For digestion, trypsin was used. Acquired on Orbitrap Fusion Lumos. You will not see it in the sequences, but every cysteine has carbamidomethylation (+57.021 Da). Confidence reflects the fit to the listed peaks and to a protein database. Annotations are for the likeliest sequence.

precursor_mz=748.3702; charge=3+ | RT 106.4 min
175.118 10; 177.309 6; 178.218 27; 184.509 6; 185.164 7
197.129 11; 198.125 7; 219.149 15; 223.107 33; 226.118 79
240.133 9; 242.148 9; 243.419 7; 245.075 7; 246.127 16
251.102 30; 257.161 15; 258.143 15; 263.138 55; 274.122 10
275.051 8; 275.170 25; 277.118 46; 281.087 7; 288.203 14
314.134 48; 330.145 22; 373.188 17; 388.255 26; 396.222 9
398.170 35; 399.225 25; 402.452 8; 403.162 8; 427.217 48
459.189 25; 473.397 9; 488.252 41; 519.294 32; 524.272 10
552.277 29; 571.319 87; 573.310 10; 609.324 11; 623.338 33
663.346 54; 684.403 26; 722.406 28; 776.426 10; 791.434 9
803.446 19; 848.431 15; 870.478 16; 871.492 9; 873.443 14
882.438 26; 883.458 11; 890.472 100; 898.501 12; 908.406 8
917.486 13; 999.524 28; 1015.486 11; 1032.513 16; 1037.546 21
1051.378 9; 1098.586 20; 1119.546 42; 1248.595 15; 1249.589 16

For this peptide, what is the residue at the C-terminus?
Lysine, K.

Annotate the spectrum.
| m/z | ion |
|---|---|
| 257.161 | y2-H2O |
| 258.143 | y2-NH3 |
| 275.170 | y2 |
| 314.134 | b3 |
| 373.188 | internal-VCL |
| 388.255 | y3 |
| 399.225 | a4 |
| 403.162 | internal-CLE |
| 427.217 | b4 |
| 519.294 | y4 |
| 524.272 | b5 |
| 623.338 | b6 |
| 722.406 | b7 |
| 803.446 | y7 |
| 882.438 | b8 |
| 917.486 | y8 |
| 1015.486 | y9-NH3 |
| 1032.513 | y9 |
| 1119.546 | y10 |
| 1248.595 | y11 |
| 1249.589 | y11 iso1 |

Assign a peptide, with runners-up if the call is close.
PTDIPVVCLESDNGNIMIQK
ID confidence: 99%